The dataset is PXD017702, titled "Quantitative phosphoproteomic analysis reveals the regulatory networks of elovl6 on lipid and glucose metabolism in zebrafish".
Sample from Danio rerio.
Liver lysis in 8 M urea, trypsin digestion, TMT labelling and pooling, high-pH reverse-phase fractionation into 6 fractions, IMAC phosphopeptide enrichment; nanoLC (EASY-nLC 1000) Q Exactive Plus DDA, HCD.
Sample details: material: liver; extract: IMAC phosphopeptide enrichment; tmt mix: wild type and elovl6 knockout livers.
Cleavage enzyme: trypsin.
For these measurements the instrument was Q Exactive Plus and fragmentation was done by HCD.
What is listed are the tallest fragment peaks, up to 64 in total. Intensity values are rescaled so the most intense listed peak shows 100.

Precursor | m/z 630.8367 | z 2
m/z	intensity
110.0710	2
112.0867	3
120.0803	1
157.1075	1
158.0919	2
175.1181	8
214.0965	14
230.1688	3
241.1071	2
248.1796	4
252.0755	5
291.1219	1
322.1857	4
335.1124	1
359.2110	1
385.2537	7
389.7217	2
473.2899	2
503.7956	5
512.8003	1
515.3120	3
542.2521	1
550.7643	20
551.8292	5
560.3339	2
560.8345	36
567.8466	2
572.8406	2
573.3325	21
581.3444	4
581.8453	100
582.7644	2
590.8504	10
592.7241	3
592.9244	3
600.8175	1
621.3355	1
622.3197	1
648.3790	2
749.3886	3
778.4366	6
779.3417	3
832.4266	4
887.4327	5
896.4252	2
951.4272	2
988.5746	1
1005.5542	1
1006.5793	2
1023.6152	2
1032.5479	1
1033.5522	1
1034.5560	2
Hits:
1. [+229.1629]-ERPPS[+79.9663]PLR - 0.95
Molecular formula: C49[13C]4H91N15[15N]O17P | Theoretical neutral mass: 1259.6590 Da | Precursor error: -0.1 ppm | Explained intensity: 43% | Bond coverage: 4 of 7 | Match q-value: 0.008 | Organism: Danio rerio
Annotated peaks: imm R-NH3 at 112.0867, y1-H2O at 157.1075, y1-NH3 at 158.0919, y1 at 175.1181, cleaved tag at 230.1688, b1 at 359.2110, y3 at 385.2537, b5-H3PO4 2+ at 389.7217, b2 at 515.3120, parent-H3PO4 2+ at 581.8453, parent-NH3 2+ at 622.3197, y6-H3PO4 at 648.3790, b5-H3PO4 at 778.4366, b7-H3PO4 at 988.5746